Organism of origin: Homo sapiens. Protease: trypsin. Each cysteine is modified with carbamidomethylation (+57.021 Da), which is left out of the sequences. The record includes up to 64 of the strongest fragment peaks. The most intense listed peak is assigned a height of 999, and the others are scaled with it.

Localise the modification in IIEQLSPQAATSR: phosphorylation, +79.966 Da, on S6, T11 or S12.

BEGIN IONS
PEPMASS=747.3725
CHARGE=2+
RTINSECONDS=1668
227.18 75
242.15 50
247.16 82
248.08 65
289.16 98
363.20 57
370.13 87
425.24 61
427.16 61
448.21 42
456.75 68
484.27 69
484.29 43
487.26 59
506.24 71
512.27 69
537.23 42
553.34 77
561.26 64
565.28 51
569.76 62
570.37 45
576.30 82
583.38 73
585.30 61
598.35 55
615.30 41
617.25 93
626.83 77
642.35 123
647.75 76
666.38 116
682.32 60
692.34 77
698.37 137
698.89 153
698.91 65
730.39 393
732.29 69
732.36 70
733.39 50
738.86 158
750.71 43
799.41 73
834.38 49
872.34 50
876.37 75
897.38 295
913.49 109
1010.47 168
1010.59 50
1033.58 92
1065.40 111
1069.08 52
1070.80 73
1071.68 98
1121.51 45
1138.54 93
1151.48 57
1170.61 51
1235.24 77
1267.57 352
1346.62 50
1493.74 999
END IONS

ion(s): y3 at 363.20 and y7 at 730.39 | fits: S6 | does not fit: T11. S6 accounts for y3 at 363.20 and y7 at 730.39, which S12 cannot do. The site is S6: IIEQLS[Phospho]PQAATSR.

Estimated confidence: firm, 99%
Explained peaks:
m/z 363.20: y3 +TSR
m/z 730.39: y7
m/z 897.38: y8 +S[Phospho]
m/z 1010.47: y9 +L
m/z 1138.54: y10 +Q
m/z 569.76: y10 2+
m/z 1267.57: y11 +E
m/z 227.18: b2 +II
m/z 484.27: b4 +EQ
m/z 487.26: y5-H2O
m/z 799.41: y8-H3PO4
m/z 456.75: y9-H3PO4 2+
m/z 1121.51: y10-NH3
m/z 561.26: y10-NH3 2+
m/z 585.30: y11-H3PO4 2+
m/z 682.32: y12-NH3 2+
m/z 666.38: b6-H3PO4
m/z 1033.58: b10-H3PO4
m/z 698.37: precursor-H3PO4 2+
m/z 738.86: precursor-NH3 2+
m/z 1493.74: precursor